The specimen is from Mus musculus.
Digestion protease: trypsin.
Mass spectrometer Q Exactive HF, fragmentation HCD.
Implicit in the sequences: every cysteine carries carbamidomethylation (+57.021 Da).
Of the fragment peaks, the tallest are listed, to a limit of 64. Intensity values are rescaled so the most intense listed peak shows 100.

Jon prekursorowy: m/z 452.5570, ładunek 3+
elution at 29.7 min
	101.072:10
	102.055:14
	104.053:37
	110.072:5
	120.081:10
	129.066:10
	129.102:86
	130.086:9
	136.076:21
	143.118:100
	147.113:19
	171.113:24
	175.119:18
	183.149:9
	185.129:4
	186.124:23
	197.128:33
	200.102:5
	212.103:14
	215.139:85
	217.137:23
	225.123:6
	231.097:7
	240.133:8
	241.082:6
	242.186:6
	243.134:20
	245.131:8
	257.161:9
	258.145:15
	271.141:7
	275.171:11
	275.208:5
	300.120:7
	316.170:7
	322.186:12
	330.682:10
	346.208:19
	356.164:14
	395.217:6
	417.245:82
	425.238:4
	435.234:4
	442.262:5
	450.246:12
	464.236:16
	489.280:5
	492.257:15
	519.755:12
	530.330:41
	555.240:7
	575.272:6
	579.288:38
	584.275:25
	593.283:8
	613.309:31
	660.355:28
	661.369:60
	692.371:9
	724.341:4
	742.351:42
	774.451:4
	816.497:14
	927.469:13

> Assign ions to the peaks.
y1 +R 175.119, y2 +F 322.186, y3 +Q 450.246, y4 +Y 613.309, y5 +E 742.351, y7 +GK 927.469, y7++ 464.236, y9++ +EE 593.283, b2 +GL 171.113, y5-H2O 724.341, y8-H2O++ 519.755, y9-H2O++ 584.275, a2 143.118, imm Q 101.072, imm E 102.055, imm F 120.081, imm Y 136.076

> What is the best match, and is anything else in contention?
GLEEGKEYQFR (confidence 0.99)
Probable second peptide in the scan: GGPLSGPYR (2+, m/z 452.24): b3 212.103, y3 435.234, y4 492.257, y5 579.288, y6 692.371